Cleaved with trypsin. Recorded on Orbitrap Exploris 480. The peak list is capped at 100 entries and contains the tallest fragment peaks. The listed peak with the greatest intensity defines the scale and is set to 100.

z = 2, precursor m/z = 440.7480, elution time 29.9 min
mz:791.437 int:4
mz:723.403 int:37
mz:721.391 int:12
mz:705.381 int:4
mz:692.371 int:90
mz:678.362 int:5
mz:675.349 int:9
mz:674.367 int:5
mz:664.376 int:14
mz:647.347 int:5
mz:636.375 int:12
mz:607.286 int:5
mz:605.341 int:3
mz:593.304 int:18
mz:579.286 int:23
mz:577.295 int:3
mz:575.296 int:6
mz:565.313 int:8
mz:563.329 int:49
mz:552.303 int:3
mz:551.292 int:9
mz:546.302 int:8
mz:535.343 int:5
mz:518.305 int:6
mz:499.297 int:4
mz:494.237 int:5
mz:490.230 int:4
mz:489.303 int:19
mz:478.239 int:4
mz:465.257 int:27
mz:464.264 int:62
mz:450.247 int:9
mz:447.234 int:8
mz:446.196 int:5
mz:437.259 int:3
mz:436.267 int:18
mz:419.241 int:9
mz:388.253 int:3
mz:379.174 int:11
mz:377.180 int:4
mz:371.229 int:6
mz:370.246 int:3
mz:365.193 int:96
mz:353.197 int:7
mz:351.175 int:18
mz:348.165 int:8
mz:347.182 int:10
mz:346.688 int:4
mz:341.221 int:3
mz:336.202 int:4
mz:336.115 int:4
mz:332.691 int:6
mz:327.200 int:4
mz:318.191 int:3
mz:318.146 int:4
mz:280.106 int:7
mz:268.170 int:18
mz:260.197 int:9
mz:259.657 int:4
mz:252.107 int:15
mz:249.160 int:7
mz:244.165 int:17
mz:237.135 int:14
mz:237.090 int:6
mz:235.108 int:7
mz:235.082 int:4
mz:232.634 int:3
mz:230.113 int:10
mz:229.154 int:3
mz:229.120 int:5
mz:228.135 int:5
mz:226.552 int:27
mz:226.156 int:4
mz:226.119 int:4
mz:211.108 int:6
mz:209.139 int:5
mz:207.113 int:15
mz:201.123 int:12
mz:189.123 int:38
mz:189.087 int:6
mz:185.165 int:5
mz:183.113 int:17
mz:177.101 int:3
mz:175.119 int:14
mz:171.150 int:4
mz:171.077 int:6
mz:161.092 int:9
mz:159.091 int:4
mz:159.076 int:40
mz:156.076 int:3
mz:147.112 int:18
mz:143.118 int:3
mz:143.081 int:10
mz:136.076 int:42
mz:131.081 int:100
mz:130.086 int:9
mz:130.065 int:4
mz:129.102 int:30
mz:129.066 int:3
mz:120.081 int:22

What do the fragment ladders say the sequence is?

Given a precursor m/z of 440.7480 and a charge of 2+, the neutral mass equals 879.481 Da.

b series, read from the N-terminus, starting from a proton (1.007):
b2 228.135: +227.128 = a gap that could be A + R, or L/I + N, or Q + V
b3 365.193: +137.058 = H
b4 464.264: +99.071 = V
b5 563.329: +99.065 = V
b6 692.371: +129.042 = E
b7 791.437: +99.066 = V
From the end of the b ladder to the whole peptide (MH+, less water): 71.04 = A

Together the steps give (227.128 Da)HVVEVA, with each open stretch written as its mass.

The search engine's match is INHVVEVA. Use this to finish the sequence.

The gap of 227.128 is IN, calculated 227.127.
Whole peptide: calculated 879.481 Da, measured 879.481.

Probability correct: 95%
Peak annotations: 189.123 (y2), 228.135 (b2), 365.193 (b3), 464.264 (b4), 232.634 (b4 2+), 563.329 (b5), 692.371 (b6), 346.688 (b6 2+), 791.437 (b7), 211.108 (b2-NH3), 347.182 (b3-H2O), 348.165 (b3-NH3), 447.234 (b4-NH3), 546.302 (b5-NH3), 674.367 (b6-H2O), 675.349 (b6-NH3), 436.267 (a4), 664.376 (a6), 336.202 (int. HVV), 351.175 (int. NHV), 450.247 (int. NHVV)